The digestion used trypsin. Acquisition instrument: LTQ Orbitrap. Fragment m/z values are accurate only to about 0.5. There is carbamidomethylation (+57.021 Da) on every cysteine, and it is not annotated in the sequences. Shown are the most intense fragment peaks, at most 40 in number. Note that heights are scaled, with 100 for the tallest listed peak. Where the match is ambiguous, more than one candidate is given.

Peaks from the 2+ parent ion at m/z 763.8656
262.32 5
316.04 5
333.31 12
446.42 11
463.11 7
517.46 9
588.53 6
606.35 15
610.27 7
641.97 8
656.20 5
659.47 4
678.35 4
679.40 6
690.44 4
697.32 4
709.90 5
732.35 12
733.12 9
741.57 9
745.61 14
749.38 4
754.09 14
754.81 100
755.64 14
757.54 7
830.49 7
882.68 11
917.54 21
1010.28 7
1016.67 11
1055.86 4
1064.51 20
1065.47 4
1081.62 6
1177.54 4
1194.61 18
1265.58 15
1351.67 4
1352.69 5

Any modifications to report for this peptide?
No, none to report.

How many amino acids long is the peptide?
It contains 15 residues.

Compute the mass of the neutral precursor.
Taking the proton mass 1.00728 off the m/z and then multiplying by 2 gives 1525.717 Da.

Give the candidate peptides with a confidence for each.
* DEAFFSGNAAALASR	almost certain, 99%

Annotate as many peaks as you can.
- 262.32: y2
- 316.04: b3
- 333.31: y3
- 446.42: y4
- 463.11: b4
- 517.46: y5
- 588.53: y6
- 606.35: y12++
- 610.27: b5
- 641.97: y13++
- 659.47: y7
- 679.40: b6-H2O
- 697.32: b6
- 754.81: prec-H2O++
- 830.49: y9
- 917.54: y10
- 1010.28: b10
- 1064.51: y11 or b11-NH3
- 1081.62: b11
- 1177.54: b12-NH3
- 1194.61: b12
- 1265.58: b13
- 1352.69: b14